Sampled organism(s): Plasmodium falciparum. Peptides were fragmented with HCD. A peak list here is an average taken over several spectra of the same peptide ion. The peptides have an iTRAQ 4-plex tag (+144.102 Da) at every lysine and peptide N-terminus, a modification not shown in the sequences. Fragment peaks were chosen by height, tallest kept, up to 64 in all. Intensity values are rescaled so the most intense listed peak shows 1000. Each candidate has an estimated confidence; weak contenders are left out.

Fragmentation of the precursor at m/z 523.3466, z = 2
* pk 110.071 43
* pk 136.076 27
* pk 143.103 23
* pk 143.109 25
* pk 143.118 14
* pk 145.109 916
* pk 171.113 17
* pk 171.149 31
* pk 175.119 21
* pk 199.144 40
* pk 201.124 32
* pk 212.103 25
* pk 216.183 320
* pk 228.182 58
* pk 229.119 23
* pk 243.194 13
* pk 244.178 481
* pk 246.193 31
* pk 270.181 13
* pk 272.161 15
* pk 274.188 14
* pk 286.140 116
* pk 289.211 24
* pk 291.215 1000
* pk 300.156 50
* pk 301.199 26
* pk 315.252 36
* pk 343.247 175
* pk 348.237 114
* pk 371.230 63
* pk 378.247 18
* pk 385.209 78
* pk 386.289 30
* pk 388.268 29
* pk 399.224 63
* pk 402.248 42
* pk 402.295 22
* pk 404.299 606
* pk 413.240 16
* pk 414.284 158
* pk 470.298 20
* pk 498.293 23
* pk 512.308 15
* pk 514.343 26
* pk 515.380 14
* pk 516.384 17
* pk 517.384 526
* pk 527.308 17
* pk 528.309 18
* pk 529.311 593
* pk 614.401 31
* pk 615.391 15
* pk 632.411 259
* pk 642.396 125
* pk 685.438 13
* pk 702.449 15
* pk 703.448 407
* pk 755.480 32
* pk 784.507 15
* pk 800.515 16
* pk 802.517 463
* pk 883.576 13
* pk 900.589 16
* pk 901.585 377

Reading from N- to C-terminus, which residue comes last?
Residue: lysine (K).

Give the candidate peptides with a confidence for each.
  VVADILK | 99%

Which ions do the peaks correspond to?
- 143.12: internal VA-CO
- 145.11: cleaved tag
- 171.11: internal VA
- 201.12: internal DI-CO
- 216.18: a1+
- 229.12: internal DI
- 244.18: b1+
- 274.19: y1-NH3+
- 286.14: internal VAD
- 291.22: y1+
- 300.16: internal ADI
- 315.25: a2+
- 343.25: b2+
- 386.29: a3+
- 399.22: internal VADI
- 404.30: y2+
- 413.24: internal ADIL
- 414.28: b3+
- 514.34: parent-H2O++
- 517.38: y3+
- 529.31: b4+
- 614.40: y4-H2O+
- 632.41: y4+
- 642.40: b5+
- 685.44: y5-H2O+
- 703.45: y5+
- 755.48: b6+
- 784.51: y6-H2O+
- 802.52: y6+

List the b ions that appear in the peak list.
b1, b2, b3, b4, b5 and b6.